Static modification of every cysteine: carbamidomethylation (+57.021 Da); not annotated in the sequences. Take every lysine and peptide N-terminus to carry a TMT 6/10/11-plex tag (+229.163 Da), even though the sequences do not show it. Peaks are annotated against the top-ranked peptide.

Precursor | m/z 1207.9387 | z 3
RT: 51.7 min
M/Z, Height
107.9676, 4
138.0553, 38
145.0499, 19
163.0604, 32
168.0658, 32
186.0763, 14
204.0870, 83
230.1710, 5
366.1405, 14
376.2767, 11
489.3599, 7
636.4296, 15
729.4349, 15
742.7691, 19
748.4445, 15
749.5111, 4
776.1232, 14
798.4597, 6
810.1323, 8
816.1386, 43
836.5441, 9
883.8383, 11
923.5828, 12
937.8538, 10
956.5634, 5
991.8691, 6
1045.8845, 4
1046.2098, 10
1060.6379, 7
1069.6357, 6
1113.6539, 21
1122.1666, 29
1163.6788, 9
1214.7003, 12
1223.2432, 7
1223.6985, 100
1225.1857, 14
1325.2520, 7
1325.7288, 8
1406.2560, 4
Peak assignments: 138.0553 -> oxonium HexNAc fragment, 168.0658 -> oxonium HexNAc-2H2O, 186.0763 -> oxonium HexNAc-H2O, 204.0870 -> oxonium HexNAc, 230.1710 -> intact tag, 366.1405 -> oxonium HexHexNAc, 376.2767 -> y1, 489.3599 -> y2, 636.4296 -> y3, 729.4349 -> b5, 748.4445 -> Y0^3, 749.5111 -> y4, 816.1386 -> Y1^3, 836.5441 -> y5, 883.8383 -> Y2^3, 923.5828 -> y6, 937.8538 -> Y3^3, 956.5634 -> b7, 991.8691 -> Y4^3, 1045.8845 -> Y5^3, 1046.2098 -> Y5^3 iso1, 1060.6379 -> y7, 1122.1666 -> Y0^2, 1223.6985 -> Y1^2, 1325.2520 -> Y2^2
Top candidate: LSALDNLLN[Glycan:HexNAc2Hex6]HSSIFLK
Match confidence: probable, 90%
Precursor mass error: +2.6 ppm
Bonds covered: 9 of 15
Taxon: Rattus norvegicus

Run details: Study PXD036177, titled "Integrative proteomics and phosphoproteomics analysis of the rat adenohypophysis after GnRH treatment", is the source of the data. The sample was sourced from Rattus norvegicus. Experimental condition: material: adenohypophysis; multiplexed conditions: negative control and GnRH (gonadorelin) treated. The protein sample was treated with trypsin for digestion. Which instrument and fragmentation? Q Exactive HF and HCD.